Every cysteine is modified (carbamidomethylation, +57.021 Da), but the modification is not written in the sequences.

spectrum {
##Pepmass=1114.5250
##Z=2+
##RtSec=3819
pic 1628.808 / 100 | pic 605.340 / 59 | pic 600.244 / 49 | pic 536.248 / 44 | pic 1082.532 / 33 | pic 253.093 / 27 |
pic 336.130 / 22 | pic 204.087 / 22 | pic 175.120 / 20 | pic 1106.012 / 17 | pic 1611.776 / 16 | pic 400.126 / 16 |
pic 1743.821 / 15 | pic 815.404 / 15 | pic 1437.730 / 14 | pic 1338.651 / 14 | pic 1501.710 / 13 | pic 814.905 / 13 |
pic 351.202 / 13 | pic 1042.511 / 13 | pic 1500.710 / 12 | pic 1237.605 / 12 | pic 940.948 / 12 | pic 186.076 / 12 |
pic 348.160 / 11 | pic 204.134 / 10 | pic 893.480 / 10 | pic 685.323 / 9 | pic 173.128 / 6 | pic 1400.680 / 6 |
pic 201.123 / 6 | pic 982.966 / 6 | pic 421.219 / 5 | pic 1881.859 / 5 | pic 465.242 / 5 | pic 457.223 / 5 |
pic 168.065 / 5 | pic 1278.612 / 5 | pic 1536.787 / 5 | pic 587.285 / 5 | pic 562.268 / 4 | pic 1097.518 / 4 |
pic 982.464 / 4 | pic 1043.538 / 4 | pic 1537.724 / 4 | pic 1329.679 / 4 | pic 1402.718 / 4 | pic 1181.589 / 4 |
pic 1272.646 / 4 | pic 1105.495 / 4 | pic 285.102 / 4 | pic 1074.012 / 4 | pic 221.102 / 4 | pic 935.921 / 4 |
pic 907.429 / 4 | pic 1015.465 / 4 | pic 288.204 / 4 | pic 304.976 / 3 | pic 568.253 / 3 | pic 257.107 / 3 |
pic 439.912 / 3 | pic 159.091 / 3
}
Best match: SIM(ox)HDPMAMRPFLGYNFGK - very high, 99%
Mods: oxidation on M3
Calculated mass: 2227.0377 Da
Precursor mass error: -1.0 ppm
Species: Dreissena polymorpha
Observed mass: 2227.035 Da
Order not fixed by the main ion series: S1-I2, P6-A8, M9-L13, G14-Y15, G18-K19
Peak identities: y14 1628.808, b5 600.244, b5-CH4SO 536.248, parent-CH4SO 2+ 1082.532, parent-NH3 2+ 1106.012, y14-NH3 1611.776, M(ox)HD internal 400.126, y15 1743.821, y14 2+ M+1 815.404, y14 2+ 814.905, y3 351.202, y16 2+ 940.948, b3 348.160, y2 204.134, y6 685.323, a2 173.128, b2 201.123, b4-CH4SO 421.219, y4 465.242, y11 1329.679

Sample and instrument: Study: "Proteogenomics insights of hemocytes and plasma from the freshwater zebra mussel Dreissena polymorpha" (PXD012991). Sample source (organism): Dreissena polymorpha. Proteolysis was carried out with trypsin. Spectrometer: Q Exactive.